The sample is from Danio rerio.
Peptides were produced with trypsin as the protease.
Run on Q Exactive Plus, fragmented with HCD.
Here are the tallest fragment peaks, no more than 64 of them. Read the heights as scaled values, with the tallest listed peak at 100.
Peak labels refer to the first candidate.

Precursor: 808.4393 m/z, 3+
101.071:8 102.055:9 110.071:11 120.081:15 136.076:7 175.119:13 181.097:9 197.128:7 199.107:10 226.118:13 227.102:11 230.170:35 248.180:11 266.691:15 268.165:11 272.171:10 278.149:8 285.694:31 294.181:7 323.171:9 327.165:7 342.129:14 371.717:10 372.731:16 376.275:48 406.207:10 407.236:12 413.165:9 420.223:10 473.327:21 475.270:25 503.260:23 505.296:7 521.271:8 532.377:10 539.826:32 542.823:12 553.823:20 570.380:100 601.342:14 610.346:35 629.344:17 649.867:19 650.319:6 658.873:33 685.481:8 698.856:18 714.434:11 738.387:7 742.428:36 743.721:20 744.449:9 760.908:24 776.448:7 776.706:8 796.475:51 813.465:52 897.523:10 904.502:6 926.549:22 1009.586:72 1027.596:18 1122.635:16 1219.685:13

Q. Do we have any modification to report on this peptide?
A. Yes. To be listed: a TMT 6/10/11-plex tag on the N-terminus, phosphorylation on T9 and a TMT 6/10/11-plex tag on K19.

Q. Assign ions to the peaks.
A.
101.071 immonium Q
102.055 immonium E
181.097 int(TP-H2O)
199.107 int(TP)
226.118 int(PQ)
227.102 int(PE)
230.170 intact tag
268.165 int(PGL)
285.694 y3++
323.171 int(PPQ)
327.165 int(PQT)
376.275 y1
420.223 int(PPPQ)
473.327 y2
475.270 b3
521.271 int(PPPQT)
570.380 y3
601.342 y9-H2O++
610.346 y9++
629.344 b5
649.867 y10-H2O++
658.873 y10++
714.434 a6
742.428 b6
796.475 y5
813.465 b7
897.523 y6
926.549 b8
1009.586 b9-H3PO4
1122.635 y8
1219.685 y9

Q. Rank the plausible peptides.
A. (tmt)-GSTPGLALT(ph)PPPQTPEPPK(tmt)
ID confidence: 99%
Runners-up: none

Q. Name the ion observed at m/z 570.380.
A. What appears at m/z 570.380 is y3, namely the last 3 residues (PPK), charge 1+.

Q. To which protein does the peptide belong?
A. Uncharacterized protein isoform X1 (g3bp2b, A0AC58IJB4), residues 241 to 259.

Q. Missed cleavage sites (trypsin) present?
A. Count: 0.